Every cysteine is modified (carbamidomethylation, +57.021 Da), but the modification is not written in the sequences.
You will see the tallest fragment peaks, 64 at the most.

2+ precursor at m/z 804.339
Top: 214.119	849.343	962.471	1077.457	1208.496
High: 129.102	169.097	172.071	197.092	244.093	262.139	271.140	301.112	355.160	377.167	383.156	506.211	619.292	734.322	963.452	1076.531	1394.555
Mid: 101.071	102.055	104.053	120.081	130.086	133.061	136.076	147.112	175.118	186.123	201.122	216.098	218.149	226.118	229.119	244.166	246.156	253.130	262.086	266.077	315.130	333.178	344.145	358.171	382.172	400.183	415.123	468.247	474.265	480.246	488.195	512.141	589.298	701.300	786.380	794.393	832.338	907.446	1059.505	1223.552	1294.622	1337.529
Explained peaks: {"147.112": "y1 +K", "262.139": "y2 +D", "377.167": "y3 +D", "506.211": "y4 +E", "619.292": "y5 +I", "734.322": "y6 +D", "849.343": "y7 +D", "1077.457": "y9 +DI", "1208.496": "y10 +M", "1337.529": "y11 +E", "1394.555": "y12 +G", "214.119": "b2 +VN", "271.140": "b3 +G", "400.183": "b4 +E", "129.102": "y1-H2O", "130.086": "y1-NH3", "488.195": "y4-H2O", "197.092": "b2-NH3", "253.130": "b3-H2O", "382.172": "b4-H2O", "383.156": "b4-NH3", "186.123": "a2", "172.071": "int(NG)", "201.122": "int(DI-CO)", "229.119": "int(DI)", "301.112": "int(NGE)", "344.145": "int(DID)", "102.055": "imm E", "104.053": "imm M"}
Top candidate: VNGEMDIDDIEDDK (confidence 0.99)
Modified residues: none; Share of listed intensity explained: 59%; Precursor neutral mass: 1606.663 Da

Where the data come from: Cleavage enzyme: trypsin. Tandem mass spectra were obtained by HCD.